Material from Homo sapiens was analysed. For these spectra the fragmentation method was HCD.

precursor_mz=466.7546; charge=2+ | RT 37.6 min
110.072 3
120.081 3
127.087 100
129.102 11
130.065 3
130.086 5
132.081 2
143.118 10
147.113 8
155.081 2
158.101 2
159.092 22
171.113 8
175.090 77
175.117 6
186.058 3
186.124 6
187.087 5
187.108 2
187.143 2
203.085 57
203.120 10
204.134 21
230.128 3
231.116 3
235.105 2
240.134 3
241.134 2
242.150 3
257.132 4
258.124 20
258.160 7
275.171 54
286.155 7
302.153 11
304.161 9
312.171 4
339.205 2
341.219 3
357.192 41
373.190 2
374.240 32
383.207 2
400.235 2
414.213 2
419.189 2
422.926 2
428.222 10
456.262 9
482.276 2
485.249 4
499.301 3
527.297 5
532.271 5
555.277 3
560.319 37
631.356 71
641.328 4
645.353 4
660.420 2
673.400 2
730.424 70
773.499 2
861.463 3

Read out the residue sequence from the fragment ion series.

The neutral mass of the precursor (m/z 466.7546, 2+) is 931.495 Da.

For the y series, read from the C-terminus and start from water plus a proton (19.018):
y1 147.113: +128.095 = K
y2 204.134: +57.021 = G
y3 275.171: +71.037 = A
y4 374.240: +99.069 = V
y5 560.319: +186.079 = W
y6 631.356: +71.037 = A
y7 730.424: +99.068 = V
y8 861.463: +131.039 = M
Delta mass, final y ion to intact peptide (MH+): 71.04 = A

Reading from the N-terminal end, the b series starts at a proton (1.007):
b2 203.085: +202.078 = a gap, perhaps A + M, or D + S, or T + T
b3 302.153: +99.068 = V
b4 373.190: +71.037 = A

The matching peptide is AMVAWVAGK; 931.495 Da is its calculated mass.

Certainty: 0.99
Labelled peaks:
175.09 → a2
631.36 → y6
730.42 → y7
203.09 → b2
275.17 → y3
357.19 → int(VAW)
560.32 → y5
374.24 → y4
159.09 → W immonium
204.13 → y2
258.12 → int(AW)
129.10 → y1-H2O
302.15 → b3
143.12 → int(VA-CO)
203.12 → int(MV-CO)
456.26 → int(VAWV)
171.11 → int(VA)
147.11 → y1
258.16 → int(WV-CO)
286.16 → int(WV)
186.12 → y2-H2O
130.09 → y1-NH3
231.12 → int(MV)
861.46 → y8
230.13 → int(AW-CO)
373.19 → b4
187.11 → y2-NH3
414.21 → int(WVAG)